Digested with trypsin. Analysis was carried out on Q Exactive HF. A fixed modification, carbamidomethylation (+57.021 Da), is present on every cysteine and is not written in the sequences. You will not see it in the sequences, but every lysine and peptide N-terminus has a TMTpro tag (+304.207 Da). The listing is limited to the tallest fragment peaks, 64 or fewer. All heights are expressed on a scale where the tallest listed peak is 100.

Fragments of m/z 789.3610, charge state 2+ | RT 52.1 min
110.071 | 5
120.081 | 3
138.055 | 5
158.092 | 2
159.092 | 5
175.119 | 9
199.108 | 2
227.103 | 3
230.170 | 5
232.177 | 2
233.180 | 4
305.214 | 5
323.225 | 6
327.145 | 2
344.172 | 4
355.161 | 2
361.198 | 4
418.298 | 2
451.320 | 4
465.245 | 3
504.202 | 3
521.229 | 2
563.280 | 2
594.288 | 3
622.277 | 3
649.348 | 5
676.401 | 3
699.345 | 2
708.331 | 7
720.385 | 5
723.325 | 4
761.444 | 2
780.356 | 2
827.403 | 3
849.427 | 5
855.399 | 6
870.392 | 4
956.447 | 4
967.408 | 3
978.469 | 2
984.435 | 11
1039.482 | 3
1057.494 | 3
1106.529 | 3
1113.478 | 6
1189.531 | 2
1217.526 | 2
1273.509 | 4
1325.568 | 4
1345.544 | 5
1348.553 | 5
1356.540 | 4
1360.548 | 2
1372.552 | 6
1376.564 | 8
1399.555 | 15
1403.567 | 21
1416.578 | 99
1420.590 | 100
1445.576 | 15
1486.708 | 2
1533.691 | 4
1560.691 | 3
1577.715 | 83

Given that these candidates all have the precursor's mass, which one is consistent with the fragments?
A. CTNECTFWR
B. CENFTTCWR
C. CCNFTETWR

B, which is CENFTTCWR. In terms of matched b and y ions, the counts are 5 for A, 15 for B and 5 for C.

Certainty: high, 99%
Peak assignments: 1577.715 = precursor, 984.435 = y7, 175.119 = y1, 708.331 = b3, 855.399 = b4, 1113.478 = y8, 159.092 = imm(W), 305.214 = intact tag, 344.172 = y2-17, 956.447 = b5, 870.392 = y6, 723.325 = y5, 361.198 = y2, 465.245 = b1, 120.081 = imm(F), 504.202 = y3-17, 622.277 = y4, 1057.494 = b6, 967.408 = y7-17, 1039.482 = b6-18, 827.403 = a4, 594.288 = b2, 158.092 = y1-17, 521.229 = y3, 1217.526 = b7, 780.356 = precursor-18^2+, 1189.531 = a7